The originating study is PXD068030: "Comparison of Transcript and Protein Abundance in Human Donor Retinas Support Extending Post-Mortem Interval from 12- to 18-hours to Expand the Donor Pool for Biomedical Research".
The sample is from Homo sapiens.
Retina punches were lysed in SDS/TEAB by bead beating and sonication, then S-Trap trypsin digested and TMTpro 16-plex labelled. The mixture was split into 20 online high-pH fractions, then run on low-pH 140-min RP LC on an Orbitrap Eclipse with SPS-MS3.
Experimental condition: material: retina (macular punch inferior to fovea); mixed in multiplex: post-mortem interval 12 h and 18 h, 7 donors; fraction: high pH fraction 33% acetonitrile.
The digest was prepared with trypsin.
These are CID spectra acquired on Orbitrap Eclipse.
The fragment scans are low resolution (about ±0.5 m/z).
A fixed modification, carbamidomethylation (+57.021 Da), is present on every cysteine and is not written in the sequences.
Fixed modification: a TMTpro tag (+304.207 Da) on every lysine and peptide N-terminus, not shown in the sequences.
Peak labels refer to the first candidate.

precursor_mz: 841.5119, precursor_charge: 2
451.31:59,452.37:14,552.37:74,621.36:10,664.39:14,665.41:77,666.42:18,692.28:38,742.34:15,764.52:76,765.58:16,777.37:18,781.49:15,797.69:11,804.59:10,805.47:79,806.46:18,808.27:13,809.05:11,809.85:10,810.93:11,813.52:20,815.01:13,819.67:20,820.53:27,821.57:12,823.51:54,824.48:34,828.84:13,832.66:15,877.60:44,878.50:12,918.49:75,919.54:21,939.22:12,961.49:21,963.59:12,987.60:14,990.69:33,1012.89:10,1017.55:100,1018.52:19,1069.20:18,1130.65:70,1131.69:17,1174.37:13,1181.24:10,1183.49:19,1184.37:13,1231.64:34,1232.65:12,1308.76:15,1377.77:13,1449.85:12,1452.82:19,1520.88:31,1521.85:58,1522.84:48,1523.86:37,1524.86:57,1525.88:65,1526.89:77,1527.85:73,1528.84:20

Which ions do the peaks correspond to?
451.31 (y1), 621.36 (y3), 805.47 (y5), 918.49 (y6), 1017.55 (y7), 665.41 (b3), 764.52 (b4), 877.60 (b5), 1231.64 (b9), 832.66 (prec-H2O++), 452.37 (y1 iso1), 666.42 (b3 iso1), 765.58 (b4 iso1), 806.46 (y5 iso1), 878.50 (b5 iso1), 919.54 (y6 iso1), 1018.52 (y7 iso1), 1232.65 (b9 iso1)

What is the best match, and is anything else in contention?
- DNMVLAILGK (85%)
- DNMVLIALGK (10%)
Two adjacent residues could be the other way round.

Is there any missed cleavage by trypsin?
Zero.

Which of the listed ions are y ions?
y1, y3, y5, y6 and y7.